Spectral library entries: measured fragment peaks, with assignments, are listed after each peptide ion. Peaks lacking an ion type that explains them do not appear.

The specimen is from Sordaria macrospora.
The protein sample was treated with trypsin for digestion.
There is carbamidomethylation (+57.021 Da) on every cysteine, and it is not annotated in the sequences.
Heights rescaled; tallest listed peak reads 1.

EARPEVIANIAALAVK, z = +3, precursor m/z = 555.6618
{129.102, 0.14} "y1-H2O",
{147.113, 0.07} "y1",
{185.128, 0.05} "internal IA",
{186.087, 0.09} "internal AN",
{200.139, 0.09} "internal NI-CO",
{228.133, 0.05} "internal NI",
{246.181, 0.09} "y2",
{256.165, 0.17} "internal IAA",
{317.217, 0.09} "y3",
{327.202, 0.16} "internal AALA",
{430.302, 0.11} "y4",
{501.340, 0.27} "y5",
{565.270, 0.15} "b5-H2O",
{572.377, 0.65} "y6",
{583.284, 0.33} "b5",
{654.355, 0.09} "a6",
{664.339, 0.16} "b6-H2O",
{682.352, 1.00} "b6",
{685.460, 0.12} "y7",
{767.443, 0.13} "a7",
{777.425, 0.07} "b7-H2O",
{782.475, 0.04} "y8-NH3",
{795.435, 0.39} "b7",
{799.502, 0.22} "y8",
{838.474, 0.04} "a8",
{853.509, 0.14} "y9-NH3",
{866.469, 0.24} "b8",
{870.536, 0.17} "y9",
{952.518, 0.04} "a9",
{980.515, 0.61} "b9"
Posterior probability: 99%

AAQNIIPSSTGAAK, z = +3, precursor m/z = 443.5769
{101.071, 0.05} "Q immonium",
{115.087, 0.05} "a2",
{129.102, 0.04} "y1-H2O",
{143.081, 0.05} "b2",
{147.113, 0.03} "y1",
{157.097, 0.03} "internal PS-CO",
{185.092, 0.03} "internal PS",
{200.103, 0.02} "internal AQ",
{200.139, 0.05} "y2-H2O",
{218.150, 0.04} "y2",
{243.108, 0.11} "internal QN",
{254.113, 0.02} "b3-NH3",
{271.140, 0.06} "b3",
{289.187, 0.01} "y3",
{314.145, 0.03} "internal AQN",
{346.208, 0.06} "y4",
{356.192, 0.06} "internal QNI",
{357.187, 0.02} "a4",
{359.689, 0.14} "y8++",
{368.156, 0.04} "b4-NH3",
{385.182, 0.23} "b4",
{427.229, 0.02} "internal AQNI",
{447.254, 0.04} "y5",
{470.273, 0.12} "a5",
{480.253, 0.02} "b5-H2O",
{481.240, 0.13} "b5-NH3",
{498.267, 0.34} "b5",
{501.229, 0.04} "internal PSSTGA",
{534.288, 0.11} "y6",
{603.303, 0.02} "y7-H2O",
{621.320, 0.21} "y7",
{700.363, 0.11} "y8-H2O",
{718.372, 1.00} "y8"
Posterior probability: 99%

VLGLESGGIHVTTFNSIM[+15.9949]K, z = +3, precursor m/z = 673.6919
{147.113, 0.05} "y1",
{171.112, 0.09} "internal LG",
{185.165, 1.00} "a2",
{213.160, 0.35} "b2",
{230.149, 0.08} "y2-CH4SO",
{270.181, 0.25} "b3",
{294.147, 0.27} "y2",
{300.154, 0.03} "internal GLE",
{565.304, 0.03} "y10-CH4SO++",
{597.304, 0.09} "y10++",
{608.304, 0.03} "y5",
{710.865, 0.03} "y13++",
{722.381, 0.11} "y14-CH4SO++",
{754.378, 0.20} "y14++",
{792.422, 0.04} "y7-CH4SO",
{809.898, 0.05} "y15-H2O++",
{818.899, 0.12} "y15++",
{856.413, 0.05} "y7",
{871.958, 0.43} "y17-CH4SO++",
{875.445, 0.05} "y16++",
{893.474, 0.24} "y8-CH4SO",
{894.942, 0.05} "y17-H2O++",
{903.956, 0.46} "y17++",
{951.490, 0.05} "y18-H2O++",
{957.470, 0.27} "y8",
{960.500, 0.06} "y18++",
{1056.545, 0.18} "y9",
{1129.594, 0.19} "y10-CH4SO",
{1193.608, 0.19} "y10"
Posterior probability: 99%

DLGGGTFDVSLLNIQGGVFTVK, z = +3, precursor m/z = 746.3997
{200.139, 0.15} "internal LN-CO",
{201.123, 1.00} "a2",
{228.134, 0.15} "internal LN",
{229.118, 0.22} "b2",
{242.149, 0.04} "internal IQ",
{246.181, 0.08} "y2",
{249.122, 0.02} "internal TF",
{273.118, 0.02} "internal GGGT",
{286.139, 0.03} "b3",
{325.149, 0.06} "b4-H2O",
{341.217, 0.06} "internal LLN",
{347.229, 0.16} "y3",
{428.249, 0.02} "internal SLLN",
{483.219, 0.04} "b6-H2O",
{494.297, 0.25} "y4",
{501.225, 0.06} "b6",
{648.298, 0.03} "b7",
{650.384, 0.11} "y6",
{707.408, 0.86} "y7",
{763.322, 0.08} "b8",
{818.446, 0.47} "y8-NH3",
{835.467, 0.59} "y8",
{844.379, 0.06} "b9-H2O",
{862.385, 0.06} "b9",
{931.411, 0.21} "b10-H2O",
{948.550, 0.19} "y9",
{1044.506, 0.10} "b11-H2O",
{1062.594, 0.38} "y10",
{1375.794, 0.03} "y13"
Posterior probability: 99%

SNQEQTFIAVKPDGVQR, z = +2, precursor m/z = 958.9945
{175.119, 0.13} "y1",
{202.082, 0.04} "b2",
{258.109, 0.07} "internal QE",
{303.180, 0.03} "y2",
{313.115, 0.03} "b3-NH3",
{330.142, 0.09} "b3",
{385.220, 0.02} "y3-NH3",
{442.161, 0.04} "b4-NH3",
{459.187, 0.18} "b4",
{459.270, 0.77} "y4",
{570.221, 0.03} "b5-NH3",
{574.299, 0.03} "y5",
{587.246, 0.09} "b5",
{670.281, 0.03} "b6-H2O",
{671.352, 1.00} "y6",
{688.293, 0.12} "b6",
{799.442, 0.47} "y7",
{817.352, 0.09} "b7-H2O",
{835.367, 0.03} "b7",
{898.510, 0.35} "y8",
{931.432, 0.08} "b8-NH3",
{948.448, 0.04} "b8",
{969.551, 0.85} "y9",
{1001.460, 0.07} "b9-H2O",
{1019.488, 0.05} "b9",
{1082.634, 0.42} "y10",
{1229.697, 0.29} "y11",
{1330.755, 0.14} "y12",
{1458.809, 0.04} "y13"
Posterior probability: 99%

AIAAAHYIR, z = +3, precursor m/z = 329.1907
{110.072, 0.27} "H immonium",
{115.087, 0.24} "internal AA-CO",
{136.076, 0.01} "Y immonium",
{143.081, 0.26} "internal AA",
{157.133, 1.00} "a2",
{158.093, 0.01} "y1-NH3",
{175.119, 0.16} "y1",
{181.108, 0.04} "internal AH-CO",
{185.129, 0.15} "b2",
{209.103, 0.14} "internal AH",
{256.166, 0.02} "b3",
{273.132, 0.02} "internal HY-CO",
{280.140, 0.02} "internal AAH",
{288.203, 0.11} "y2",
{294.666, 0.30} "y4++",
{301.129, 0.05} "internal HY",
{351.178, 0.02} "internal AAAH",
{365.704, 0.09} "y6++",
{372.166, 0.02} "internal AHY",
{401.220, 0.12} "y7++",
{451.266, 0.54} "y3",
{571.297, 0.02} "y4-NH3",
{588.324, 0.29} "y4",
{659.362, 0.26} "y5",
{730.393, 0.09} "y6",
{801.432, 0.03} "y7"
Posterior probability: 99%